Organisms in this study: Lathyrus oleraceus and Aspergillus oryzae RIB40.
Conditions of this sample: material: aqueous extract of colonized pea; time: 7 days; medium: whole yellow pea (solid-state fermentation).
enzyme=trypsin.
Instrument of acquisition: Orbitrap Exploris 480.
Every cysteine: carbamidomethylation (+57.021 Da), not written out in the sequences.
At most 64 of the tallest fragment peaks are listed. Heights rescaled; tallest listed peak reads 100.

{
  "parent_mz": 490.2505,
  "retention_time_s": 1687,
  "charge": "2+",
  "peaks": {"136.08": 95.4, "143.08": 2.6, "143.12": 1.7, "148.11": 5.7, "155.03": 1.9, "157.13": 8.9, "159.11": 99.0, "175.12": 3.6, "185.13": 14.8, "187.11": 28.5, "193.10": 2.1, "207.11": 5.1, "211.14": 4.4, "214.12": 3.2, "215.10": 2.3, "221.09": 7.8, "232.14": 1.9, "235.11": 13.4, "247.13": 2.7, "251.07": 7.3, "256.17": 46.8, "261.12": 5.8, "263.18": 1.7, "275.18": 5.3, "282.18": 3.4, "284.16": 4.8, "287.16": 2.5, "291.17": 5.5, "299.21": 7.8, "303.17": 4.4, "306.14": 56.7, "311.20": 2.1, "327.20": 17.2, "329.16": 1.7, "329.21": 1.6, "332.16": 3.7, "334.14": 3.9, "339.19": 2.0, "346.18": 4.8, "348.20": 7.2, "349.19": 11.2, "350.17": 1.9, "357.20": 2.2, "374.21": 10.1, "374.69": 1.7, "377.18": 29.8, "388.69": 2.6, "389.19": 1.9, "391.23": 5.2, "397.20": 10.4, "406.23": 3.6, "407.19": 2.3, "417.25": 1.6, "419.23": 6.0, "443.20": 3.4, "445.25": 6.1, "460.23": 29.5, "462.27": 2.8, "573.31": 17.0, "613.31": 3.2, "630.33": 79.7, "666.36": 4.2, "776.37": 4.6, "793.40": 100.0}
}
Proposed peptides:
* SVYGINNGR - 0.99
Mods: none
Formula: C41H66N14O14
Monoisotopic mass: 978.4883 Da
Explained intensity: 60%
Cleavages seen: 7 of 8
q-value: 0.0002
Organism: Aspergillus oryzae
Neutral mass: 978.486 Da
Order not fixed by the main ion series: S1-V2
Fragment annotation:
y1	175.12
y2	232.14
y3	346.18
y4	460.23
y5	573.31
y5^2	287.16
y6	630.33
y7	793.40
y7^2	397.20
b2	187.11
b3	350.17
b4	407.19
y3-NH3	329.16
y4-NH3	443.20
y6-NH3	613.31
y7-NH3	776.37
y7-NH3^2	388.69
b3-H2O	332.16
a2	159.11
YG-CO internal	193.10
YG internal	221.09
immonium Y	136.08